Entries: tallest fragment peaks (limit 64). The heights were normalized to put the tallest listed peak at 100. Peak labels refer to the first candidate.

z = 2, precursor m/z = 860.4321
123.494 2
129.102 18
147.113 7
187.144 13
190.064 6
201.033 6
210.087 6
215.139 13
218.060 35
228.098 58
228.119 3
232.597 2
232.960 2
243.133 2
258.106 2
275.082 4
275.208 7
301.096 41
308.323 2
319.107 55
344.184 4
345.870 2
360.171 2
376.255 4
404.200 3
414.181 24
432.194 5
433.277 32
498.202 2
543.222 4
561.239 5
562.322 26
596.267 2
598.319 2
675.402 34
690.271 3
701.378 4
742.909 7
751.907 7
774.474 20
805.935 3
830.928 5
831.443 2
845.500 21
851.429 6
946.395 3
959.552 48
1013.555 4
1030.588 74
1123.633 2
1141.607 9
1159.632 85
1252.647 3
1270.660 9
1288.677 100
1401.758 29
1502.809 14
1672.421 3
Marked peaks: y1 = 147.113; y2 = 275.208; y3 = 376.255; y4 = 433.277; y5 = 562.322; y6 = 675.402; y7 = 774.474; y8 = 845.500; y9 = 959.552; y10 = 1030.588; y11 = 1159.632; y12 = 1288.677; y13 = 1401.758; y13++ = 701.378; y14 = 1502.809; y14++ = 751.907; b2 = 218.060; b3 = 319.107; b4 = 432.194; b5 = 561.239; b6 = 690.271; b9 = 946.395; y1-H2O = 129.102; y10-NH3 = 1013.555; y12-H2O = 1270.660; y14-H2O++ = 742.909; b3-H2O = 301.096; b4-H2O = 414.181; b5-H2O = 543.222; a2 = 190.064; a4 = 404.200; parent-H2O++ = 851.429; int(TL-CO) = 187.144; int(TL) = 215.139; int(LE) = 243.133; int(TLE) = 344.184
Putative IDs:
- GC(+57.02)TLEEANAVLEGTKK (confidence 99%)
Modified residues: carbamidomethylation on C2
Formula: C71H122N20O27S
Precursor mass error: -0.7 ppm
Matched intensity: 86%
Bonds covered: 14 of 15
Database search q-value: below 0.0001
From protein: Multifunctional fusion protein (rpoA, A0A060HJ87)
Location: 1101-1116
Species: Nitrososphaera viennensis
Order taken from the database: G1-C2

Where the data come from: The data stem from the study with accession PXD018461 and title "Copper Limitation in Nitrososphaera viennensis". The sample comes from Nitrososphaera viennensis EN76. Sample details: strain: EN76; material: cells; treatment: copper limitation (TETA chelator); time: 13 days; extract: TRIzol protein extract. Digestion enzyme: trypsin. The instrument in this experiment was Q Exactive Plus. Fragment peaks have been charge-reduced to 1+ wherever their charge could be determined.